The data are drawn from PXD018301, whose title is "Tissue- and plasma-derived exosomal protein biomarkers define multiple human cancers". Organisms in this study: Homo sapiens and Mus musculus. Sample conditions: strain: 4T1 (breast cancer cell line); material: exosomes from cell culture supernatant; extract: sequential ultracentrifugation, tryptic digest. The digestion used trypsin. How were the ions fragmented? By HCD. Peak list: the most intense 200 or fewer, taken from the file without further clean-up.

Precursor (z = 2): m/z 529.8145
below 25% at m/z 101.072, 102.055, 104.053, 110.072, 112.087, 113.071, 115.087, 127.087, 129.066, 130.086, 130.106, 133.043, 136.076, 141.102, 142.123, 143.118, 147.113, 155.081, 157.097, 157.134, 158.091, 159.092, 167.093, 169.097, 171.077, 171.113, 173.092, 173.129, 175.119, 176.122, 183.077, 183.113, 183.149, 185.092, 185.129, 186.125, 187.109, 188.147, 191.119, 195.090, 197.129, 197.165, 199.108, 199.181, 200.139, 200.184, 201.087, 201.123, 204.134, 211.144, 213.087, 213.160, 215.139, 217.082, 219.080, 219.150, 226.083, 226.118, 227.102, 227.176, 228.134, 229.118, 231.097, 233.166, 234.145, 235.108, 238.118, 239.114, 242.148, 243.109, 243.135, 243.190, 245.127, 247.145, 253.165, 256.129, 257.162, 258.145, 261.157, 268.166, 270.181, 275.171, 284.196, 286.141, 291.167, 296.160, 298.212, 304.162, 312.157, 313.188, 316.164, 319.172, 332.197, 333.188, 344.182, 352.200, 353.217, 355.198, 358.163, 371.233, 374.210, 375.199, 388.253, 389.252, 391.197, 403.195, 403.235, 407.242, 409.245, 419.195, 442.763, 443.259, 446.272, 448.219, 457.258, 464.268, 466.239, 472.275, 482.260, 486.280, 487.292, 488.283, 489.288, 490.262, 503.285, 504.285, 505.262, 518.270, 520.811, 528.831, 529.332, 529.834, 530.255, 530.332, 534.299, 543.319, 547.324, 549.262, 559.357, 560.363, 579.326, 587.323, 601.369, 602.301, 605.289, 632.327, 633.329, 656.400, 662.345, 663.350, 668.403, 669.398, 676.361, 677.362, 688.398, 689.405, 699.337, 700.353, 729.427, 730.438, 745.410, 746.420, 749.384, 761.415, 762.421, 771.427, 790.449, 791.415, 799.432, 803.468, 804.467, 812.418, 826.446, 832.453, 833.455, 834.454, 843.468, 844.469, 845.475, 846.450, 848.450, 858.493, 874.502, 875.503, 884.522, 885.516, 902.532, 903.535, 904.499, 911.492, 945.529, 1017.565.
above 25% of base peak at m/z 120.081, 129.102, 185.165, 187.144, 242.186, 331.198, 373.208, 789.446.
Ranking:
1. (cam)-VLTEIIASR | 85%
Mods: carbamidomethylation on the N-terminus; Theoretical neutral mass: 1057.6132 Da; Precursor error: +1.2 ppm; Bond coverage: 7 of 8; Precursor neutral mass: 1057.614 Da; Residues the ladder does not order: A7-S8
Peaks accounted for: 175.119 y1 +R, 333.188 y3 +AS, 446.272 y4 +I, 559.357 y5 +I, 688.398 y6 +E, 789.446 y7 +T, 902.532 y8 +L, 157.097 b1 +(cam)-V, 270.181 b2 +L, 371.233 b3 +T, 158.091 y1-NH3, 245.127 y2-NH3, 316.164 y3-NH3, 442.763 y8-H2O(2+), 443.259 y8-NH3(2+), 353.217 b3-H2O, 482.260 b4-H2O, 129.102 a1, 242.186 a2, 520.811 precursor-H2O(2+), 298.212 internal IIA, 344.182 internal LTE, 102.055 imm E, 112.087 imm R-NH3, 130.106 a1 13C, 176.122 y1 13C, 243.190 a2 13C, 560.363 y5 13C, 689.405 y6 13C, 790.449 y7 13C, 903.535 y8 13C